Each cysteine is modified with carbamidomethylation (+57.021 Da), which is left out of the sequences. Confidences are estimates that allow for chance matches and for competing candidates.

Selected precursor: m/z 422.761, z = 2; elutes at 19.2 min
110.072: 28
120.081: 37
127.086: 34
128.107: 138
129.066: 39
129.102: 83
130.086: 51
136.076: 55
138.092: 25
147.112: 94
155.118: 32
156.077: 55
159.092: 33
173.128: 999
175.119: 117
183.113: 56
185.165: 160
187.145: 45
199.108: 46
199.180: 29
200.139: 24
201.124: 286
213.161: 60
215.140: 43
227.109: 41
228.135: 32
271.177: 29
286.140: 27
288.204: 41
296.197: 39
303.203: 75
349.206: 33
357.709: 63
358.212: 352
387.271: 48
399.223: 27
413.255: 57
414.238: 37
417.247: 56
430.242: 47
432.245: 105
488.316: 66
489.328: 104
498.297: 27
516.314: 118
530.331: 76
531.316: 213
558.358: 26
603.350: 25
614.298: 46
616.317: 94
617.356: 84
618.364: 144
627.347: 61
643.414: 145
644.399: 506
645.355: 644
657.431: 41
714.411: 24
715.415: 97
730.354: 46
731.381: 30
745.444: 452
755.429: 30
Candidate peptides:
* VTLVEGVK (confidence 0.99)
Modified residues: none | Intensity explained: 50% | Cleavages seen: 6 of 7 | From protein: Coiled-coil-helix-coiled-coil-helix domain containing 6b (LOC118309699, A0A8D3CCD8) | Taxon: Scophthalmus maximus | Precursor neutral mass: 843.507 Da | Order taken from the database: G6-V7
Peak assignments:
110.072: 28 unassigned
120.081: 37 unassigned
127.086: 34 unassigned
128.107: 138 unassigned
129.066: 39 unassigned
129.102: 83 y1-H2O
130.086: 51 y1-NH3
136.076: 55 unassigned
138.092: 25 unassigned
147.112: 94 y1
155.118: 32 unassigned
156.077: 55 unassigned
159.092: 33 unassigned
173.128: 999 a2
175.119: 117 unassigned
183.113: 56 b2-H2O
185.165: 160 int. LV-CO
187.145: 45 int. TL-CO
199.108: 46 unassigned
199.180: 29 unassigned
200.139: 24 unassigned
201.124: 286 b2
213.161: 60 int. LV
215.140: 43 int. TL
227.109: 41 unassigned
228.135: 32 unassigned
271.177: 29 unassigned
286.140: 27 int. VEG
288.204: 41 unassigned
296.197: 39 b3-H2O
303.203: 75 y3
349.206: 33 unassigned
357.709: 63 unassigned
358.212: 352 unassigned
387.271: 48 unassigned
399.223: 27 int. LVEG
413.255: 57 unassigned
414.238: 37 y4-H2O
417.247: 56 unassigned
430.242: 47 unassigned
432.245: 105 y4
488.316: 66 unassigned
489.328: 104 unassigned
498.297: 27 unassigned
516.314: 118 unassigned
530.331: 76 unassigned
531.316: 213 y5
558.358: 26 unassigned
603.350: 25 unassigned
614.298: 46 unassigned
616.317: 94 unassigned
617.356: 84 unassigned
618.364: 144 unassigned
627.347: 61 unassigned
643.414: 145 unassigned
644.399: 506 y6
645.355: 644 unassigned
657.431: 41 unassigned
714.411: 24 unassigned
715.415: 97 unassigned
730.354: 46 unassigned
731.381: 30 unassigned
745.444: 452 y7
755.429: 30 unassigned

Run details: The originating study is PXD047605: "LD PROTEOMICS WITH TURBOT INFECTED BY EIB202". Taxon: Scophthalmus maximus. Experimental condition: material: liver lipid droplets; time: 48 hours post-injection; treatment: PBS injection (control). For digestion, trypsin was used. Measured on Q Exactive HF (HCD).